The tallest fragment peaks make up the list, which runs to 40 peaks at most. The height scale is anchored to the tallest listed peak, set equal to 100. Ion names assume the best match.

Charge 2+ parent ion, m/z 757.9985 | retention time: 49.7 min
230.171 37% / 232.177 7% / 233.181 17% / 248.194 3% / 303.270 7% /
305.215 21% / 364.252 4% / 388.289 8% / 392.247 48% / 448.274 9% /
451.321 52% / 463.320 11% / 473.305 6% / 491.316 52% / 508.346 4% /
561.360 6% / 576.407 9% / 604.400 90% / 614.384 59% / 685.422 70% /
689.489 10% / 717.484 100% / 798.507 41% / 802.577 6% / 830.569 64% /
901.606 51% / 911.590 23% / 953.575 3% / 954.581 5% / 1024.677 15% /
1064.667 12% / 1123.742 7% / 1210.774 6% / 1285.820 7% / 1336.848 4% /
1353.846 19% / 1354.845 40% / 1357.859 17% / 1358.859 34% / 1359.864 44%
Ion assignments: intact tag at 305.215 | a1 at 364.252 | b1 at 392.247 | y1 at 451.321 | a2 at 463.320 | b2-18 at 473.305 | b2 at 491.316 | a3 at 576.407 | b3 at 604.400 | y2 at 614.384 | y3 at 685.422 | a4 at 689.489 | b4 at 717.484 | y4 at 798.507 | a5 at 802.577 | b5 at 830.569 | b6 at 901.606 | y5 at 911.590 | y6 at 1024.677 | b7 at 1064.667 | y7 at 1123.742
Candidate: (tmtpro)-SVLLLAYK(tmtpro)
Probability: 99%
Calculated monoisotopic mass: 1513.9729 Da | Precursor error: +6.3 ppm | Matched intensity: 73% | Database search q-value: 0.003 | Taxon: Homo sapiens

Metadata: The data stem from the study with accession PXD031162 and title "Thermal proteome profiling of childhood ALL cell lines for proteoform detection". Origin (species): Homo sapiens. Experimental condition: material: cells; health: childhood B cell precursor acute lymphoblastic leukemia; extract: soluble protein after heat treatment; fraction: 57. Proteins were cut into peptides with trypsin. The peptide ions were fragmented by HCD; the mass spectrometer was Q Exactive HF.